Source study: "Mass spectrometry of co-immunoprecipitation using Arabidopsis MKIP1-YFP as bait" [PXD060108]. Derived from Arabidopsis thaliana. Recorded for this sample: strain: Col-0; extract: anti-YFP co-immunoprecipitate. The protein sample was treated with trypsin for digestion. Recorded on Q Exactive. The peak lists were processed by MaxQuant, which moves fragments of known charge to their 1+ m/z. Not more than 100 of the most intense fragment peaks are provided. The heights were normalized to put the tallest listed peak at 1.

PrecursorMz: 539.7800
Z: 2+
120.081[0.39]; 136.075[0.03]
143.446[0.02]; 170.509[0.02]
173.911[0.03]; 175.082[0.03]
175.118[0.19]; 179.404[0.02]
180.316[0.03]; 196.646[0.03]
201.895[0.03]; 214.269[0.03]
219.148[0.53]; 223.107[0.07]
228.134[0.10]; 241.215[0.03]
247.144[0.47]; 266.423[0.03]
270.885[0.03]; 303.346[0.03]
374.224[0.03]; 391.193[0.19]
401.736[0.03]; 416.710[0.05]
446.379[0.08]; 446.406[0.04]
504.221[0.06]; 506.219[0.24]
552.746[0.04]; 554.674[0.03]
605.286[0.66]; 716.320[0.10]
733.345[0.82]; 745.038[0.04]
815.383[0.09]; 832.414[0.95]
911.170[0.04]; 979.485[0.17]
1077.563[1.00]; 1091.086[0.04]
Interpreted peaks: 175.118: y(1); 391.193: y(3); 506.219: y(4); 605.286: y(5); 733.345: y(6); 832.414: y(7); 416.710: y(7)(2+); 979.485: y(8); 247.144: b(2); 716.320: y(6)-17; 815.383: y(7)-17; 219.148: a(2); 228.134: int. VQ; 120.081: F immonium
Assignment: VFVQVDTDR
Confidence: 0.99
Mods: none
Chemical formula: C47H75N13O16
Monoisotopic mass: 1077.5455 Da
Mass error: -0.0 ppm
Explained intensity: 72%
Residues whose order the peaks leave open: T7-D8